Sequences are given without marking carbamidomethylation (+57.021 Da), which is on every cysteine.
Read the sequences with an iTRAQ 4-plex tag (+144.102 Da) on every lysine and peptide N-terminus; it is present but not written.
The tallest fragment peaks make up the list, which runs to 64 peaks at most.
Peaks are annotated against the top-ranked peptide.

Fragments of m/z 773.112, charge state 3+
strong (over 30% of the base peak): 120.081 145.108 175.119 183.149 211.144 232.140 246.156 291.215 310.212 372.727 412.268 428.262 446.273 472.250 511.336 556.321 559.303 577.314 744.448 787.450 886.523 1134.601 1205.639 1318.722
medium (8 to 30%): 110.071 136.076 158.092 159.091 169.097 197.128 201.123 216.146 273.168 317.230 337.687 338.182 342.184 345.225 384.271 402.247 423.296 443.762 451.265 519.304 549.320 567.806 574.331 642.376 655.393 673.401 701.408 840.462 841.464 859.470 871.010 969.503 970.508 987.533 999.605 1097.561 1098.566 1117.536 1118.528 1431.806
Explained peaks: {"y1": 175.119, "y2": 246.156, "y4": 472.250, "y5": 744.448, "y5++": 372.727, "y6": 859.470, "y7": 987.533, "y8": 1134.601, "y8++": 567.806, "y9": 1205.639, "y10": 1318.722, "y11": 1431.806, "y14++": 871.010, "b1": 232.140, "b2": 345.225, "b3": 446.273, "b4": 577.314, "b6": 787.450, "b7": 886.523, "b8": 999.605, "y1-NH3": 158.092, "y6-H2O": 841.464, "y7-NH3": 970.508, "b3-H2O": 428.262, "b4-H2O": 559.303, "a2": 317.230, "a4": 549.320, "int(PL-CO)": 183.149, "int(PL)": 211.144, "int(PLV)": 310.212, "int(MPL)": 342.184, "int(PLVL)": 423.296, "imm. F": 120.081, "whole tag": 145.108}
Match: SITMPLVLLAFQDKPEAR, probability 99%
Calculated monoisotopic mass: 2316.3119 Da
Intensity explained: 69%
Bond coverage: 15 of 17
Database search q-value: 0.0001
Protein: Serine (or cysteine) peptidase inhibitor, clade A (alpha-1 antiproteinase, antitrypsin), member 16 (Serpina16, D3Z660)
Protein positions: 73-90
Species: Mus musculus
Measured neutral mass: 2316.314 Da
Termini: one end was not made by the enzyme
Order taken from the database: P5-L6, P15-E16

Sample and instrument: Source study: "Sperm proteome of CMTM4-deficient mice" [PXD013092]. Organism: Mus musculus. Recorded for this sample: material: sperm; itraq mix: Cmtm4 knockout and wild type. Cleavage enzyme: trypsin. Instrument = Q Exactive.